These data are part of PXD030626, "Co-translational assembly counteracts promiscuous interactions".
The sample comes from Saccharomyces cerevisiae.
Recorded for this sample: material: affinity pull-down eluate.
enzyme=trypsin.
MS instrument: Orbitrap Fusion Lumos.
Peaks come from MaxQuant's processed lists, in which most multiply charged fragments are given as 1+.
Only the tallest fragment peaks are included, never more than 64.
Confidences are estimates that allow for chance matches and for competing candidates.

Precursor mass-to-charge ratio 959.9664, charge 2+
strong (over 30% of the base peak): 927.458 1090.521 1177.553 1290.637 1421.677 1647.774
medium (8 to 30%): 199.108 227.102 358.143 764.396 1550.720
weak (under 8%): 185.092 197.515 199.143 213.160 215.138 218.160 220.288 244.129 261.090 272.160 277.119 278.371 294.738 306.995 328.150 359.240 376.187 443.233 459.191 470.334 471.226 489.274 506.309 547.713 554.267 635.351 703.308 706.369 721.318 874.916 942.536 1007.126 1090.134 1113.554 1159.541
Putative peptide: GITPEMLSYYEEFALR, probability 99%
Modified residues: none | Elemental formula: C88H131N19O27S | Calculated mass: 1917.9183 Da | Explained intensity: 91% | Cleavages seen: 12 of 15 | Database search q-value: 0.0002 | Species: Saccharomyces cerevisiae | Neutral mass: 1917.918 Da
Peak labels: y3 (359.24) | y4 (506.31) | y5 (635.35) | y6 (764.40) | y7 (927.46) | y8 (1090.52) | y9 (1177.55) | y10 (1290.64) | y11 (1421.68) | y12 (1550.72) | y13 (1647.77) | y14^2 (874.92) | b3 (272.16) | y9-18 (1159.54) | internal TP (199.11) | internal IT (215.14) | internal PE (227.10) | internal EM (261.09) | internal EF (277.12) | internal TPE (328.15) | internal PEM (358.14) | internal TPEM (459.19) | internal PEML (471.23) | internal PEMLSY (721.32)